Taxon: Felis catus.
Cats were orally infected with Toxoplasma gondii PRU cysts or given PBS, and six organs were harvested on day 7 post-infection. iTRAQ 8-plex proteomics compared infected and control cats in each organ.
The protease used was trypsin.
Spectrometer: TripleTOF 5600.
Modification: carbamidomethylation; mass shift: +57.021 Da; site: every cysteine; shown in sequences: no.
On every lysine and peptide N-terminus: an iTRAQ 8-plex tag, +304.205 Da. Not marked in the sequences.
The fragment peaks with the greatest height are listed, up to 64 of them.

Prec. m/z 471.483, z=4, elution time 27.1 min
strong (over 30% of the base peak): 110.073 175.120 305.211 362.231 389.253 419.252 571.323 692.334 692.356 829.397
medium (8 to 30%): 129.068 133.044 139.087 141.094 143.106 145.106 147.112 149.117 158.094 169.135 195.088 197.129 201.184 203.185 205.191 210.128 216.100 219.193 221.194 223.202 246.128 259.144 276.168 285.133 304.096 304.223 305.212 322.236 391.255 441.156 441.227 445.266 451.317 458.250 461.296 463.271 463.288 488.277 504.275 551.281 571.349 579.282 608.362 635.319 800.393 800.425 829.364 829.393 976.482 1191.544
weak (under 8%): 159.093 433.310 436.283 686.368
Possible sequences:
1. NCLTNFHGMDLTR (confidence 99%)
Elemental formula: C72[13C]7H127N24[15N]O24S2
Bonds covered: 11 of 12
Residues the ladder does not order: T4-N5
Interpreted peaks: 110.073 (immonium H), 133.044 (immonium C(cam)), 158.094 (y(1)-NH3), 175.120 (y(1)), 259.144 (y(2)-NH3), 276.168 (y(2)), 304.096 (internal GMD), 305.212 (whole tag), 389.253 (y(3)), 391.255 (a(1)), 419.252 (b(1)), 441.156 (internal HGMD), 504.275 (y(4)), 551.281 (a(2)), 579.282 (b(2)), 635.319 (y(5)), 692.334 (y(6)), 829.397 (y(7)), 976.482 (y(8)), 1191.544 (y(10))